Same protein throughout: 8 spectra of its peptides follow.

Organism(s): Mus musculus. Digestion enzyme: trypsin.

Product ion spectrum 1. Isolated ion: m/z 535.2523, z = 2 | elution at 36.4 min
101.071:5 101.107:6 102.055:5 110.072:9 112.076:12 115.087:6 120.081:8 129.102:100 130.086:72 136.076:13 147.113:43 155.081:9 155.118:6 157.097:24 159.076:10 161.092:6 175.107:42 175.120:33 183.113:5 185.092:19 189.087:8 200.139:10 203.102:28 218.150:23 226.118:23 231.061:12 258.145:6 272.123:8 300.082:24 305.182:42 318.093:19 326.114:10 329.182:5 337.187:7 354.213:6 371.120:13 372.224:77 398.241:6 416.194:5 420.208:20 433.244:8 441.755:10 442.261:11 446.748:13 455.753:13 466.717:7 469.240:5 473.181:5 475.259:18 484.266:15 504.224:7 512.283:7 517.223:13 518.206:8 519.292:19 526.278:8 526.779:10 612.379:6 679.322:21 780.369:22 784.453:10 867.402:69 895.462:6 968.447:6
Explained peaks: Imm-Q = 101.07, Imm-K = 101.11, Imm-F = 120.08, y1-18 = 129.10, y1-17 = 130.09, y1 = 147.11, a2 = 175.11, b2-18 = 185.09, b2 = 203.10, y2-17 = 258.15, b3-18 = 272.12, y3-18 = 354.21, y3 = 372.22, y4 = 519.29, y5 = 679.32, y6 = 780.37, y7 = 867.40, y8 = 968.45
Potential peptides: {"TTSTC(+57.02)FPQK": "99%"}

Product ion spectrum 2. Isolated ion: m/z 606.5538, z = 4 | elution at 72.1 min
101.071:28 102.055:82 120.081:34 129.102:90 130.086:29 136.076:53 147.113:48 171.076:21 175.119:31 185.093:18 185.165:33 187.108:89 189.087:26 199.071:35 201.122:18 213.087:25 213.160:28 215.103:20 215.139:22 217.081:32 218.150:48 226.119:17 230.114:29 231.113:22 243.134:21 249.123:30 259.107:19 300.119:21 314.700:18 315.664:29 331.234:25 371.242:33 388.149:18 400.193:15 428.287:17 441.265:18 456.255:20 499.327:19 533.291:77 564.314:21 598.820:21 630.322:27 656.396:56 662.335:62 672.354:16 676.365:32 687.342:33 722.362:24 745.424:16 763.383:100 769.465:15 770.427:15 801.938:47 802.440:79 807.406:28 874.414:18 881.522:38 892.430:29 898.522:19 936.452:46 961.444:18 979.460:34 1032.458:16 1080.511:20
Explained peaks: Imm-Q = 101.07, Imm-E = 102.06, b2^2+ = 129.10, y1-17 = 130.09, y1 = 147.11, y2-17 = 201.12, y2 = 218.15, y3 = 331.23, y5 = 533.29, b9^2+ = 564.31, b10-18^2+ = 598.82, b5 = 656.40, y6 = 662.34, b11^2+ = 672.35, y7 = 763.38, b6 = 769.47, y8-18 = 874.41, y8 = 892.43, b7 = 898.52, y9-18 = 961.44, y9 = 979.46, y10 = 1080.51
Potential peptides: {"KKWNVLETQSETSETESDIAK": "99%"}

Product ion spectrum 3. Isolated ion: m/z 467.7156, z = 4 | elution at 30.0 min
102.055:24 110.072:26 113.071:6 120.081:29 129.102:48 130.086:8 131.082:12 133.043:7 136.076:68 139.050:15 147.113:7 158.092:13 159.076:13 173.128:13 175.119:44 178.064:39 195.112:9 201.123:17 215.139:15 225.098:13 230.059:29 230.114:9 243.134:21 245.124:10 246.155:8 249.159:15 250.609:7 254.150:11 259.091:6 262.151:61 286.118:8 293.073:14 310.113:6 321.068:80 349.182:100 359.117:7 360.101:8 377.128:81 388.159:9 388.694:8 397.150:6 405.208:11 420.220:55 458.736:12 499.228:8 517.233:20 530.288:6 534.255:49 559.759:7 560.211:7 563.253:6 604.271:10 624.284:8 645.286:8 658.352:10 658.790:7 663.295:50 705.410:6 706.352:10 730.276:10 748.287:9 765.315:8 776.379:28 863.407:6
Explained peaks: Imm-E = 102.06, Imm-H = 110.07, int AS-28 = 131.08, Imm-Y = 136.08, y1-17 = 158.09, int AS = 159.08, y1 = 175.12, int LE-28 = 215.14, int SH = 225.10, int LE = 243.13, y2-17 = 245.12, int EE = 259.09, y2 = 262.15, int HGD = 310.11, y3 = 349.18, b3 = 388.16, y4 = 420.22, y5-17 = 517.23, b10^2+ = 559.76, b5 = 560.21, y6-17 = 604.27, b11^2+ = 624.28, b12-18^2+ = 658.79, b7-18 = 730.28, b7 = 748.29
Potential peptides: {"YSHGDSTKLEESNASSR": "99%"}

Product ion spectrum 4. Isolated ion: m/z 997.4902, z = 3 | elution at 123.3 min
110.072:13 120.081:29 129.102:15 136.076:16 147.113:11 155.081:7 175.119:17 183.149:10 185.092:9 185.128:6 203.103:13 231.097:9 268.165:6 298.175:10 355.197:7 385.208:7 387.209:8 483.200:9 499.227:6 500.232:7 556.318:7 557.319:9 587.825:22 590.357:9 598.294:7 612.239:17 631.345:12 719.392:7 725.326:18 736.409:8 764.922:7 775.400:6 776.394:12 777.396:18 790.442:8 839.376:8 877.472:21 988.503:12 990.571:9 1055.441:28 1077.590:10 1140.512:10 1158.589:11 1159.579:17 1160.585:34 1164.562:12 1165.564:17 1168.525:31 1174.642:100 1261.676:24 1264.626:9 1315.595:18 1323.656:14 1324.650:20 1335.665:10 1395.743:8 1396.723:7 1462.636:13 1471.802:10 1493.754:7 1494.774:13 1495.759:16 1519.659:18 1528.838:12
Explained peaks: Imm-H = 110.07, Imm-F = 120.08, Imm-Y = 136.08, a2 = 155.08, y1 = 175.12, int SP = 185.09, int GPL = 268.17, int PLS = 298.18, int GPLS = 355.20, int LSPS = 385.21, y7-17^2+ = 387.21, b4 = 483.20, y11^2+ = 587.83, y5 = 590.36, b5 = 612.24, y12^2+ = 631.35, b6 = 725.33, y14^2+ = 736.41, y15^2+ = 764.92, y7 = 790.44, b7 = 839.38, y8 = 877.47, y9 = 990.57, b9 = 1055.44, y10 = 1077.59, b10 = 1168.53, y11 = 1174.64, y12 = 1261.68, b11 = 1315.60, b12 = 1462.64, y14 = 1471.80, b13 = 1519.66, y15 = 1528.84
Potential peptides: {"(-17.03)-QAYHEINTDLFM(+15.99)GPLSPSLSAESSLKR": "99%"}

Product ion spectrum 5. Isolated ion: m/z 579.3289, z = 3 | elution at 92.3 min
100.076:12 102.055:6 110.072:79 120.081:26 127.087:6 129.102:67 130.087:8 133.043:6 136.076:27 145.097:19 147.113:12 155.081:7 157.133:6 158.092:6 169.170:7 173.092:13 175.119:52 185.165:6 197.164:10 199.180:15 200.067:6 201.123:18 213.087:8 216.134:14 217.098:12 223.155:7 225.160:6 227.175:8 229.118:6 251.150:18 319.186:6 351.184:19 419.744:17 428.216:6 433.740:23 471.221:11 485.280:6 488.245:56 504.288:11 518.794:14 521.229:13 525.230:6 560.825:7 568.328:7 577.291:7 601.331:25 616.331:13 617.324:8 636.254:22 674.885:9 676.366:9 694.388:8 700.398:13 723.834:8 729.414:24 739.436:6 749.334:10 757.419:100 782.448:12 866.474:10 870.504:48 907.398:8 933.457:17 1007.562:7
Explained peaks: Imm-H = 110.07, a2 = 145.10, b2-18 = 155.08, y1-17 = 158.09, b2 = 173.09, y1 = 175.12, int LD-28 = 201.12, int SK = 216.13, int LH-28 = 223.16, int LD = 229.12, int LH = 251.15, b8^2+ = 433.74, y4-17 = 471.22, y4 = 488.25, y9^2+ = 504.29, b10^2+ = 518.79, y10^2+ = 560.83, b11^2+ = 568.33, y5 = 601.33, b6 = 616.33, y12^2+ = 674.89, y6 = 700.40, b7 = 729.41, y7 = 757.42, y14^2+ = 782.45, b8 = 866.47, y8 = 870.50, y9 = 1007.56
Potential peptides: {"ATSKLDLHLGVLPTDR": "99%"}

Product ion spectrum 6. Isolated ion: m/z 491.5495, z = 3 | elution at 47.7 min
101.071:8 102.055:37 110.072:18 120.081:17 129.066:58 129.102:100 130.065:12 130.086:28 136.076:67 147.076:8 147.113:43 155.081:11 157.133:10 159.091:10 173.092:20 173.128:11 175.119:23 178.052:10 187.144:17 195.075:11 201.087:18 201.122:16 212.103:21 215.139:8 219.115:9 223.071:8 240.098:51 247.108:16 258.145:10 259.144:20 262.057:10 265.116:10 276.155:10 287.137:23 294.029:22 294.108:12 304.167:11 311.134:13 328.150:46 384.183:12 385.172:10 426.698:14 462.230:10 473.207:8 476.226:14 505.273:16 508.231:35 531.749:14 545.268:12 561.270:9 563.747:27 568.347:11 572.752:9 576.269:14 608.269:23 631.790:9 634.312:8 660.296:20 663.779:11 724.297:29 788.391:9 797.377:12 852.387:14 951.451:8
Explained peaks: Imm-Q = 101.07, a1 = 102.06, y1-18 = 129.10, y1-17 = 130.09, Imm-Y = 136.08, y1 = 147.11, Imm-W = 159.09, b2-18 = 240.10, y2-18 = 258.15, y2 = 276.16, b3-18 = 311.13, y6^2+ = 426.70, y3 = 462.23, y7^2+ = 508.23, y4-64 = 545.27, y8-18^2+ = 563.75, y8^2+ = 572.75, y9-64^2+ = 576.27, y9^2+ = 608.27, y5-64 = 660.30, y5 = 724.30, y6-64 = 788.39, y6 = 852.39, y7-64 = 951.45
Potential peptides: {"EQAEYKDM(+15.99)WEK": "99%"}

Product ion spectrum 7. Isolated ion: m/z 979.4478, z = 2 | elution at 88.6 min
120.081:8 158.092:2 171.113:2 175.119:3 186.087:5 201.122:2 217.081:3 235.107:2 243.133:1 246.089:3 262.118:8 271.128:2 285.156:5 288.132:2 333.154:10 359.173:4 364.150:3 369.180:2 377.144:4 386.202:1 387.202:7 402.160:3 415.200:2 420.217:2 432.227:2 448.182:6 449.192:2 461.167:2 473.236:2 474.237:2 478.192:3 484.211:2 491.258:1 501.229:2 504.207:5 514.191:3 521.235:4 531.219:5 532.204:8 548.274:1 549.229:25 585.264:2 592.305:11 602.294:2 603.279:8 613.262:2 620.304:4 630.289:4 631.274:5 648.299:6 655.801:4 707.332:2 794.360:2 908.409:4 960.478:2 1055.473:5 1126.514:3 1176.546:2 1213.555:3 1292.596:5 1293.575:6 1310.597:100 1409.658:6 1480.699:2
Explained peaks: Imm-F = 120.08, y1-17 = 158.09, int AV = 171.11, y1 = 175.12, int NA = 186.09, b2 = 217.08, int FN = 262.12, int NAV = 285.16, int FNA = 333.15, b3 = 364.15, int DFN = 377.14, y4 = 420.22, int DFNA = 448.18, b4-17 = 461.17, y5-17 = 474.24, b4 = 478.19, y5 = 491.26, a5 = 521.24, b5-18 = 531.22, b5-17 = 532.20, b5 = 549.23, y6 = 592.31, a6 = 620.30, b6-18 = 630.29, b6-17 = 631.27, b6 = 648.30, y13^2+ = 655.80, y7 = 707.33, y8 = 794.36, y9 = 908.41, y10 = 1055.47, y11 = 1126.51, y12 = 1213.56, y13-18 = 1292.60, y13-17 = 1293.58, y13 = 1310.60, y14 = 1409.66, y15 = 1480.70
Potential peptides: {"TDFNAVPSAFNSDTASASR": "99%"}

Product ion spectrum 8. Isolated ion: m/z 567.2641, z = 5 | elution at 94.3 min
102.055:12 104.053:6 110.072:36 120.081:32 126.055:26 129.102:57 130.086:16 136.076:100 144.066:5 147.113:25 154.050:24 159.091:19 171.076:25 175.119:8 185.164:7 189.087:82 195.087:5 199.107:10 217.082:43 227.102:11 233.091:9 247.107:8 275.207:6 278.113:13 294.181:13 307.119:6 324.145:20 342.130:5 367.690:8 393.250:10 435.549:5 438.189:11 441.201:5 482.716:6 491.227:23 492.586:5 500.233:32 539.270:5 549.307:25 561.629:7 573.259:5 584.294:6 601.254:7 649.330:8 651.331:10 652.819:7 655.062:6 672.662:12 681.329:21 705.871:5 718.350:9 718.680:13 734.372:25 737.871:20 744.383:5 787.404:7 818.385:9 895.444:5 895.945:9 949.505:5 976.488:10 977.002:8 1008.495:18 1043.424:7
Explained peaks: Imm-E = 102.06, Imm-M = 104.05, Imm-H = 110.07, Imm-F = 120.08, y1-18 = 129.10, y1-17 = 130.09, Imm-Y = 136.08, y1 = 147.11, Imm-W = 159.09, a2 = 189.09, int GH = 195.09, int PE-28 = 199.11, b2 = 217.08, int PE = 227.10, int YN = 278.11, y2 = 294.18, int WH = 324.15, int PED = 342.13, y6^2+ = 367.69, y3 = 393.25, y11^3+ = 435.55, int NWH = 438.19, int PEDV = 441.20, y10^2+ = 584.29, int YNWH = 601.25, y12-64^2+ = 649.33, y11^2+ = 652.82, y18^3+ = 672.66, y12^2+ = 681.33, y13-64^2+ = 705.87, y19^3+ = 718.35, y19^3+ iso1 = 718.68, y6 = 734.37, y13^2+ = 737.87, y14^2+ = 787.40, y21^3+ = 818.39, y16^2+ = 895.44, y16^2+ iso1 = 895.95, y8 = 949.51, y18-64^2+ = 976.49, y18^2+ = 1008.50, b8 = 1043.42
Potential peptides: {"SEYNWHPESEVLGHAM(+15.99)SKPEDVFK": "99%"}

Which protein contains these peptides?
Protein phosphatase 1 regulatory subunit 3A (Ppp1r3a, Q99MR9).

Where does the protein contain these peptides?
QAYHEINTDLFMGPLSPSLSAESSLKR (357-383), YSHGDSTKLEESNASSR (477-493), KKWNVLETQSETSETESDIAK (630-650), EQAEYKDMWEK (654-664), TTSTCFPQK (799-807), ATSKLDLHLGVLPTDR (835-850), TDFNAVPSAFNSDTASASR (869-887), SEYNWHPESEVLGHAMSKPEDVFK (922-945).

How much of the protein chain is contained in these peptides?
The peptides include 144 of the 1089 residues of the protein (13%).